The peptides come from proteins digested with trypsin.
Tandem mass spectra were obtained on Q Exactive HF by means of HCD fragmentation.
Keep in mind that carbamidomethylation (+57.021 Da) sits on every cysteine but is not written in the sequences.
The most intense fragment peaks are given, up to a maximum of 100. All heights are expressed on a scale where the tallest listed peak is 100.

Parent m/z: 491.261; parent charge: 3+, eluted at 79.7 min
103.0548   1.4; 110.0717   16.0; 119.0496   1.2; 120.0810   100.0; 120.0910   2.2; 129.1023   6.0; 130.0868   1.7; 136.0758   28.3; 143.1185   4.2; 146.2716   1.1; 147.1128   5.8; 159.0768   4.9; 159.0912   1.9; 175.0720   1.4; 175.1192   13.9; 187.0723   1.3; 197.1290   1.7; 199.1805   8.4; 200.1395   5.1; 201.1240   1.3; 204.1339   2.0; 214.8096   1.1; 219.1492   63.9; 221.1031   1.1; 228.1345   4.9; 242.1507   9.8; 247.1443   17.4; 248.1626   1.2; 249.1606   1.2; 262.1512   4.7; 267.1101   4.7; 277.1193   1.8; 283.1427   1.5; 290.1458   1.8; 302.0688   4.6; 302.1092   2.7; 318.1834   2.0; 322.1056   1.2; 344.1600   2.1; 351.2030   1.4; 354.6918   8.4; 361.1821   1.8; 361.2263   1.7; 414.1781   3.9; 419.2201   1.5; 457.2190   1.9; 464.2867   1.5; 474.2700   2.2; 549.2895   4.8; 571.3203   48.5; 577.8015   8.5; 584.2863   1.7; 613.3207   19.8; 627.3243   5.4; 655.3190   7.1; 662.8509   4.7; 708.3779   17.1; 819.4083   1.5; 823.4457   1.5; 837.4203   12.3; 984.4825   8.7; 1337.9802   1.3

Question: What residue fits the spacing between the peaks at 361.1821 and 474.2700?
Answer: For a gap of 113.0879, the match is leucine or isoleucine (L/I), with residue mass 113.0841.

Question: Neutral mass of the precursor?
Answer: By the relation M = (m/z − 1.00728) × 3, M is 1470.761 Da.

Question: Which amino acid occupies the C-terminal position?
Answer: Arginine [R].

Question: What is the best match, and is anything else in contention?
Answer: FVAGLFEHPLADR
Posterior probability: 99%

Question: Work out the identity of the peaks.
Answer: 110.07 H immonium | 120.08 F immonium | 159.08 int AD-CO | 175.12 y1+ | 187.07 int AD | 219.15 a2+ | 228.13 int VAG | 242.15 int AGL | 247.14 b2+ | 267.11 int EH | 277.12 int FE | 290.15 y2+ | 318.18 b3+ | 344.16 y3-NH3+ | 354.69 y6++ | 361.18 y3+ | 414.18 int FEH | 474.27 y4+ | 549.29 y9++ | 571.32 y5+ | 577.80 y10++ | 613.32 y11++ | 662.85 y12++ | 708.38 y6+ | 819.41 y7-H2O+ | 837.42 y7+ | 984.48 y8+

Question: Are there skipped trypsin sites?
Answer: Missed sites: 0.

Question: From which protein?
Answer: (thale cress) hypothetical protein (AT9943_LOCUS12928, A0A7G2EV96), residues 321 to 333 (not unique: other genes encoding it, 5).

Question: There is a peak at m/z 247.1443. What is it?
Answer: m/z 247.1443 is identified as b2+, representing the first 2 residues (FV), charge 1+.

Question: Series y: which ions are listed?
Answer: y1, y2, y3, y4, y5, y6, y7, y8, y9, y10, y11 and y12.